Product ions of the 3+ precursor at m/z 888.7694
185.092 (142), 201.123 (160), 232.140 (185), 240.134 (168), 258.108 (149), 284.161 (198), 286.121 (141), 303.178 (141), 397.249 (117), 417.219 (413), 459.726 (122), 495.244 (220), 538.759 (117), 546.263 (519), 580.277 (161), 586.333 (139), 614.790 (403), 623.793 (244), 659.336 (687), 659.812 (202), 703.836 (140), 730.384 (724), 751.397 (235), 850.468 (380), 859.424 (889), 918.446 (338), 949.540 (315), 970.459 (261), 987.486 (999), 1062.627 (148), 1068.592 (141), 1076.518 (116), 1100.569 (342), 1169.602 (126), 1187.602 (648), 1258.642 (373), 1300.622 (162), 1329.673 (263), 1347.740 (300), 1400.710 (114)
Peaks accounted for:
- 232.140: y2 +GR
- 303.178: y3 +A
- 417.219: y4 +N
- 546.263: y5 +E
- 730.384: y7 +AL
- 859.424: y8 +E
- 987.486: y9 +Q
- 1100.569: y10 +L
- 1187.602: y11 +S
- 1258.642: y12 +A
- 1329.673: y13 +A
- 1400.710: y14 +A
- 185.092: b2 +PS
- 284.161: b3 +V
- 397.249: b4 +L
- 918.446: b9
- 1076.518: b11 +AS
- 970.459: y9-NH3
- 1169.602: y11-H2O
- 201.123: int SL
- 258.108: int QE
ID: PSVLGSM(+15.99)MVASTSAAASLQEALENAGR, toss-up, 55%; else PSVLGSMM(+15.99)VASTSAAASLQEALENAGR, toss-up, 45%
Localization is not certain.
Protein match: Nuclear pore complex protein Nup155 (Nup155, Q99P88)
Location: 2-28

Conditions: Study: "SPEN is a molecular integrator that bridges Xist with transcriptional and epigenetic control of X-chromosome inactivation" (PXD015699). Material from Mus musculus was analysed. Recorded for this sample: material: nuclear extract; extract: GFP-trap immunoprecipitate. Protease: trypsin. Which instrument and fragmentation? Q Exactive HF-X and HCD.